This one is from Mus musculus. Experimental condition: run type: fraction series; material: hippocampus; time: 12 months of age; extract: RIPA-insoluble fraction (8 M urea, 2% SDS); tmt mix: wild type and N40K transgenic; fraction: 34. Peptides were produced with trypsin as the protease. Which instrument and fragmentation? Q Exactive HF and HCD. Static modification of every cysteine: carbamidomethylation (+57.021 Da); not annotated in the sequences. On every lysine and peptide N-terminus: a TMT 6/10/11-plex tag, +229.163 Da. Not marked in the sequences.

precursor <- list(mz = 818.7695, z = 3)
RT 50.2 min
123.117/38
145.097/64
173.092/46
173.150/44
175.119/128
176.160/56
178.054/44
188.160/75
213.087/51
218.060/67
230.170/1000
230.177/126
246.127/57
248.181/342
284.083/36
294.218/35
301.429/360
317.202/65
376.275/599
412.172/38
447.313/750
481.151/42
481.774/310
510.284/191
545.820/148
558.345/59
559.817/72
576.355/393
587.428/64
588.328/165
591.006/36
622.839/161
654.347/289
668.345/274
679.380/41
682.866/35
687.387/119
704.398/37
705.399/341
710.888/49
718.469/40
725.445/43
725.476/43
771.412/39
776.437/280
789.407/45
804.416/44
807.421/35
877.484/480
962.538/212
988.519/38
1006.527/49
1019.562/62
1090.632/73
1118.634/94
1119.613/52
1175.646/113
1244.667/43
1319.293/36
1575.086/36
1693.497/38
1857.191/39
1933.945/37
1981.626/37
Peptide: KMEDGVGCLETAEEAK
Assignment confidence: 99%
PTMs: only the fixed ones
Intensity explained: 69%
Backbone bonds with an ion: 14 of 15
Protein: Myosin-9 (Myh9, Q8VDD5)
Taxon: Mus musculus
Interpreted peaks:
123.117/38 (none)
145.097/64 (int(TA-CO))
173.092/46 (int(TA))
173.150/44 (none)
175.119/128 (none)
176.160/56 (none)
178.054/44 (none)
188.160/75 (none)
213.087/51 (none)
218.060/67 (int(GC))
230.170/1000 (intact tag)
230.177/126 (none)
246.127/57 (none)
248.181/342 (none)
284.083/36 (none)
294.218/35 (b1^2)
301.429/360 (none)
317.202/65 (none)
376.275/599 (y1)
412.172/38 (none)
447.313/750 (y2)
481.151/42 (none)
481.774/310 (b4^2)
510.284/191 (b5^2)
545.820/148 (none)
558.345/59 (y3-H2O)
559.817/72 (b6^2)
576.355/393 (y3)
587.428/64 (b1)
588.328/165 (b7^2)
591.006/36 (none)
622.839/161 (none)
654.347/289 (none)
668.345/274 (b8^2)
679.380/41 (none)
682.866/35 (none)
687.387/119 (y4-H2O)
704.398/37 (none)
705.399/341 (y4)
710.888/49 (none)
718.469/40 (b2)
725.445/43 (none)
725.476/43 (none)
771.412/39 (none)
776.437/280 (y5)
789.407/45 (b10^2)
804.416/44 (none)
807.421/35 (none)
877.484/480 (y6)
962.538/212 (b4)
988.519/38 (y7-H2O)
1006.527/49 (y7)
1019.562/62 (b5)
1090.632/73 (a6)
1118.634/94 (b6)
1119.613/52 (y8)
1175.646/113 (b7)
1244.667/43 (none)
1319.293/36 (none)
1575.086/36 (none)
1693.497/38 (none)
1857.191/39 (none)
1933.945/37 (none)
1981.626/37 (none)